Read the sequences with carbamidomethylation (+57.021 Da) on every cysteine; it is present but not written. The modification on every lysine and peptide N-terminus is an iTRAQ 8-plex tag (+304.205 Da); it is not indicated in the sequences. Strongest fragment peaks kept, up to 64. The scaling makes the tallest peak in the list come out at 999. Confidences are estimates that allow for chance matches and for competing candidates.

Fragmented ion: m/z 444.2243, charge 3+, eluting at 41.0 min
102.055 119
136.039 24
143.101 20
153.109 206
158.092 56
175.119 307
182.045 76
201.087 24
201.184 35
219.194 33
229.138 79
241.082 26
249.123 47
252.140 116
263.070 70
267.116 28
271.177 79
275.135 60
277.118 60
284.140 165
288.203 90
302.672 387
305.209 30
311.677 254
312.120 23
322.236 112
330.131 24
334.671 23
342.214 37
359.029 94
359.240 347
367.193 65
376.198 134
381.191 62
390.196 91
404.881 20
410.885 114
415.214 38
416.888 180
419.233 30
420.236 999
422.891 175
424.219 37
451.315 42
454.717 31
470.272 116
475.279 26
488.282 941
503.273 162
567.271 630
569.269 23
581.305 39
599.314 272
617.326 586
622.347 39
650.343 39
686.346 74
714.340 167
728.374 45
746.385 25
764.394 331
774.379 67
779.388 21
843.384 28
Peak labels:
- y(1) +R, 175.119
- y(2) +L, 288.203
- y(3) +A, 359.240
- y(4) +E, 488.282
- y(5) +E, 617.326
- y(6) +F, 764.394
- b(1) +D, 420.236
- b(2) +M(+15.99), 567.271
- b(3) +F, 714.340
- b(4) +E, 843.384
- y(1)-NH3, 158.092
- y(2)-NH3, 271.177
- y(3)-NH3, 342.214
- y(4)-H2O, 470.272
- y(5)-H2O, 599.314
- y(6)-H2O, 746.385
- b(2)-CH4SO, 503.273
- b(3)-CH4SO, 650.343
- b(4)-CH4SO, 779.388
- a(3), 686.346
- p-CH4SO³⁺, 422.891
- int(EA), 201.087
- int(FE-CO), 249.123
- int(FE), 277.118
- int(EEA-H2O), 312.120
- int(EEA), 330.131
- immonium E, 102.055
- cleaved tag, 305.209
Rank 1: DM(+15.99)FEEALR (confidence 0.99)
PTMs: oxidation on M2
Molecular formula: C50[13C]7H91N14[15N]O19S
Calculated monoisotopic mass: 1329.6542 Da
Precursor mass error: -2.3 ppm
Intensity explained: 67%
Backbone bonds with an ion: 7 of 7

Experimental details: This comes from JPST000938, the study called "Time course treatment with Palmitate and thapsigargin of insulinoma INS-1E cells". The sample material stems from Rattus rattus. Experimental condition: material: INS-1E insulinoma cells; strain: INS-1E. The sample was digested using trypsin. For these measurements the instrument was LTQ Orbitrap Velos and fragmentation was done by HCD.